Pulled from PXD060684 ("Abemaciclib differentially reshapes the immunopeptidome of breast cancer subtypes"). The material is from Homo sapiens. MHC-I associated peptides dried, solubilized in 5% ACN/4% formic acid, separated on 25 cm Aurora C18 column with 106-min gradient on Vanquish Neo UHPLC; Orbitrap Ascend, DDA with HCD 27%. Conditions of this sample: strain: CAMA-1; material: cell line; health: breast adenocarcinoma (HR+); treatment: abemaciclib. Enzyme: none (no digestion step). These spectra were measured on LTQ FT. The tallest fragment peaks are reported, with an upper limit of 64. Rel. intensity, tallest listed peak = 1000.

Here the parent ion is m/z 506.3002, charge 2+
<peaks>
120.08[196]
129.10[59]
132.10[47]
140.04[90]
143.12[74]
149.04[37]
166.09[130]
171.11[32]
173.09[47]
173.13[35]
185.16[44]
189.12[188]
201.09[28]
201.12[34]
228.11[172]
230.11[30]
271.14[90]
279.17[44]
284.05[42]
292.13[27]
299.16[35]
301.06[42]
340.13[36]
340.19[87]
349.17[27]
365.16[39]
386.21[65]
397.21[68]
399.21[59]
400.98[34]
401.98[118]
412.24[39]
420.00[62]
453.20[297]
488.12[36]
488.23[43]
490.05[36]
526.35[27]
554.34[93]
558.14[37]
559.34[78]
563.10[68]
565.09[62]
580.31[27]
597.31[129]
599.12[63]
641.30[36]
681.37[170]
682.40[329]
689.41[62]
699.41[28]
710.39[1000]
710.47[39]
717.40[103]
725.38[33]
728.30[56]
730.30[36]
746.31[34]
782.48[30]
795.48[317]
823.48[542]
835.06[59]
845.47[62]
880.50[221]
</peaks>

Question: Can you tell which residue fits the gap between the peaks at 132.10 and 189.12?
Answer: The gap equals 57.02 and corresponds to glycine (G), which has a residue mass of 57.02.

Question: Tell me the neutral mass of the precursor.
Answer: 1010.586 Da, which is the difference m/z − 1.00728 multiplied by 2.

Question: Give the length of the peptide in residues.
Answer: 9 amino acid residues.

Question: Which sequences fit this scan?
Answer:
1. TQRPNLIGL (0.99)

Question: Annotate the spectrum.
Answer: 132.10 is y1 +L | 189.12 is y2 +G | 782.48 is y7 | 230.11 is b2 +TQ | 386.21 is b3 +R | 597.31 is b5 +PN | 299.16 is b5++ | 710.39 is b6 +L | 823.48 is b7 +I | 412.24 is b7++ | 880.50 is b8 +G | 171.11 is y2-H2O | 682.40 is a6 | 795.48 is a7

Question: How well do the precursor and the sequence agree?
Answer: From the calculated m/z, 506.3009, an error of -1.4 ppm follows.

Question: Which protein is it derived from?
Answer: RNA-binding protein 27 (RBM27, Q9P2N5), residues 513 to 521.

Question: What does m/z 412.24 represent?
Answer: m/z: 412.24 | Ion: b7++ | Description: the first 7 residues (TQRPNLI), charge 2+

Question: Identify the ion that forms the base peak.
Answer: That's b6 at m/z 710.39, in other words the first 6 residues (TQRPNL), charge 1+.